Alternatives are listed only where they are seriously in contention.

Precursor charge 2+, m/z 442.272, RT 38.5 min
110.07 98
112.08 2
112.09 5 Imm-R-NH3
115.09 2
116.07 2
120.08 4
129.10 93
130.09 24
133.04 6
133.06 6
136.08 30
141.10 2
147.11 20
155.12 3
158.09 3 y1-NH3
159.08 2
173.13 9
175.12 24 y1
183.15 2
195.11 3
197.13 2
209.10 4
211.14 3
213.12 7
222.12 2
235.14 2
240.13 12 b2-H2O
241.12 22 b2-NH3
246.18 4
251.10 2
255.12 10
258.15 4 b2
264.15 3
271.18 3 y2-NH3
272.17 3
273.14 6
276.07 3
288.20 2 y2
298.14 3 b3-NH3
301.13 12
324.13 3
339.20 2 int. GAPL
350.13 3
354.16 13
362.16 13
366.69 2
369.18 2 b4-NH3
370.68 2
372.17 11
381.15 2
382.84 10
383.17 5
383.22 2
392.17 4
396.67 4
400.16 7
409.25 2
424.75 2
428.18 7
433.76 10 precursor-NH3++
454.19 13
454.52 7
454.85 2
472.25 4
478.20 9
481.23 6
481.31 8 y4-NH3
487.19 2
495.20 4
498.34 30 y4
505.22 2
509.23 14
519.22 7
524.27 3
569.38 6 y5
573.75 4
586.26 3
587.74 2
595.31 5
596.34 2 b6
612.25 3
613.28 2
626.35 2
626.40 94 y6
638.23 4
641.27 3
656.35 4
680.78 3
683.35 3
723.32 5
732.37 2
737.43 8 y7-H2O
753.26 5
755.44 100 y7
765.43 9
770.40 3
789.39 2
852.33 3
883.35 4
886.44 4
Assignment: KEGAPLIR
Assignment confidence: 99%
Modified residues: none; Calculated mass: 882.5287 Da; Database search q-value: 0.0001; From protein: Phenylacetate-coenzyme A ligase (GQ588_07945, A0A857DKT2); Position in protein: 273-280

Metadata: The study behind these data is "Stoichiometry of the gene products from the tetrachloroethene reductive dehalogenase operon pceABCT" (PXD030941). The sample material stems from Dehalobacter restrictus. The sample was digested using trypsin. Acquired on Orbitrap Exploris 480 with HCD.